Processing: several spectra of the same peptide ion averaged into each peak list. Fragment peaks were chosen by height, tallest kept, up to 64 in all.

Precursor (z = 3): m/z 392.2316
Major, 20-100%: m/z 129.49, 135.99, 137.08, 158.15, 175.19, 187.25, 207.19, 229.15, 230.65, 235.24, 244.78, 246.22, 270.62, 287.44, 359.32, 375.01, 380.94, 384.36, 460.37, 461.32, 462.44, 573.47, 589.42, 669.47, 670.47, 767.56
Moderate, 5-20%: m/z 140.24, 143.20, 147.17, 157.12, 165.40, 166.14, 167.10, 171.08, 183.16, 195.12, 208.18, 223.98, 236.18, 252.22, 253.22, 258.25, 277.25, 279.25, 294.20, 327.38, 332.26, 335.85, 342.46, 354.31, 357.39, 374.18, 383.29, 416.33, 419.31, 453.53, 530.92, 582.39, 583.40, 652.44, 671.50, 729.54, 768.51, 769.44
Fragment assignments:
y1 175.19
y2 246.22
y3 359.32
y4 460.37
y5 573.47
y5++ 287.44
y6 670.47
y6++ 335.85
y7 767.56
y7++ 384.36
y8++ 462.44
y9++ 530.92
b2 252.22
y1-NH3 158.15
y4 iso1 461.32
y6 iso1 671.50
y7 iso1 768.51
Peptide candidates:
- NHRPPLTLAR (99%)
Formula: C51H87N19O13
Bonds covered: 9 of 9

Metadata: The biological source of the sample is Zea mays. Fragmentation: HCD. Low-resolution MS/MS; allow 0.5 m/z on fragment masses.